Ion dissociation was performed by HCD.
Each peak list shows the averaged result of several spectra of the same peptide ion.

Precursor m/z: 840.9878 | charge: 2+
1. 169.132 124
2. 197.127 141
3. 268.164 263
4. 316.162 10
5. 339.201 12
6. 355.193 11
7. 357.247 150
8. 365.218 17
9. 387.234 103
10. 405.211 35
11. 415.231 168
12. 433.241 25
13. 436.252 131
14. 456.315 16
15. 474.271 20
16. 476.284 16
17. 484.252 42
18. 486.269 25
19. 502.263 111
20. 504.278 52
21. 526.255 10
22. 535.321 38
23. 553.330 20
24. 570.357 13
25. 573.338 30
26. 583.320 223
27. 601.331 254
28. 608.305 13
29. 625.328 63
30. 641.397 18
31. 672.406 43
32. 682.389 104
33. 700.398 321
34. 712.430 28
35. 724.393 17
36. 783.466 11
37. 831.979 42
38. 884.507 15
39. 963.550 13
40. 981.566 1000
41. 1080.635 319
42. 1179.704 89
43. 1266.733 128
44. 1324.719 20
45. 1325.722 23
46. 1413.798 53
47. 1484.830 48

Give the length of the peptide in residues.
Residues: 17.

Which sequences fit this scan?
PVAFSVVPTAAANVPLK (0.99)

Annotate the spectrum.
a2+ (169.132), b2+ (197.127), b3+ (268.164), y3+ (357.247), a4+ (387.234), internal VAFS (405.211), b4+ (415.231), internal FSVV (433.241), y4+ (456.315), a5+ (474.271), b5-H2O+ (484.252), b5+ (502.263), internal PTAAAN (526.255), y5-NH3+ (553.330), y5+ (570.357), a6+ (573.338), b6-H2O+ (583.320), b6+ (601.331), y6+ (641.397), a7+ (672.406), b7-H2O+ (682.389), b7+ (700.398), y7+ (712.430), y8+ (783.466), prec-H2O++ (831.979), y9+ (884.507), y10-H2O+ (963.550), y10+ (981.566), y11+ (1080.635), y12+ (1179.704), y13+ (1266.733), b14+ (1324.719), b14+ 13C (1325.722), y14+ (1413.798), y15+ (1484.830)

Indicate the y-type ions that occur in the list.
y3, y4, y5, y6, y7, y8, y9, y10, y11, y12, y13, y14 and y15.

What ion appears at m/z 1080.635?
m/z 1080.635 represents y11+, namely the last 11 residues (VPTAAANVPLK), charge 1+.

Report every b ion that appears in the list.
b2, b3, b4, b5, b6, b7 and b14.